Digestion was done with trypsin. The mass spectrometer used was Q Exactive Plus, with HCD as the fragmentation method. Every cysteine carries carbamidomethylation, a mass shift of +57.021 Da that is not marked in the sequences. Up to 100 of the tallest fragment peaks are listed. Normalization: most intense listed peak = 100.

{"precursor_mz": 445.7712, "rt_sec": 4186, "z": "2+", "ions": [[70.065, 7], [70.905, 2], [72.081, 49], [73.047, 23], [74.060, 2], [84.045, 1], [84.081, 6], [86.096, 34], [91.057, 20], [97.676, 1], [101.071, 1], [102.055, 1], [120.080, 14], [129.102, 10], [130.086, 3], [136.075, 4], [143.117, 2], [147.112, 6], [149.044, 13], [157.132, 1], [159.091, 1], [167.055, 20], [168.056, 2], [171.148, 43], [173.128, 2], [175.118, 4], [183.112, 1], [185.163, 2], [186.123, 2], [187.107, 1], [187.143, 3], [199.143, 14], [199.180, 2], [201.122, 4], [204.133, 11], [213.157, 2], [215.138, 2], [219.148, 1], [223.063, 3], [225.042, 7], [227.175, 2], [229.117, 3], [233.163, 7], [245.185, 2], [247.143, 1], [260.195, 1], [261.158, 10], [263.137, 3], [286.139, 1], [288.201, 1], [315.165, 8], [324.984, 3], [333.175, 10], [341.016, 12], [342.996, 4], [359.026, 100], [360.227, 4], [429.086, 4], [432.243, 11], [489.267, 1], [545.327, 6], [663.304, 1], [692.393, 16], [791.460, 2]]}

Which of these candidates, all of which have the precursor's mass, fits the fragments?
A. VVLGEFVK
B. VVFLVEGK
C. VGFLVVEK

B, VVFLVEGK.

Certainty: high, 99%
Ions assigned: immonium V at 72.08, immonium E-H2O at 84.05, immonium K-NH3 at 84.08, immonium L/I at 86.10, immonium E at 102.06, immonium F at 120.08, y_1-H2O at 129.10, y_1-NH3 at 130.09, y_1 at 147.11, a_2 at 171.15, int. LV-CO at 185.16, y_2-H2O at 186.12, y_2-NH3 at 187.11, b_2 at 199.14, int. VE-CO at 201.12, y_2 at 204.13, int. LV at 213.16, int. VF-CO at 219.15, int. VE at 229.12, int. FL-CO at 233.16, int. VF at 247.14, int. FL at 261.16, int. VEG at 286.14, y_3-H2O at 315.17, y_3 at 333.18, int. VFL at 360.23, y_4 at 432.24, int. FLVE at 489.27, y_5 at 545.33, y_6 at 692.39, y_7 at 791.46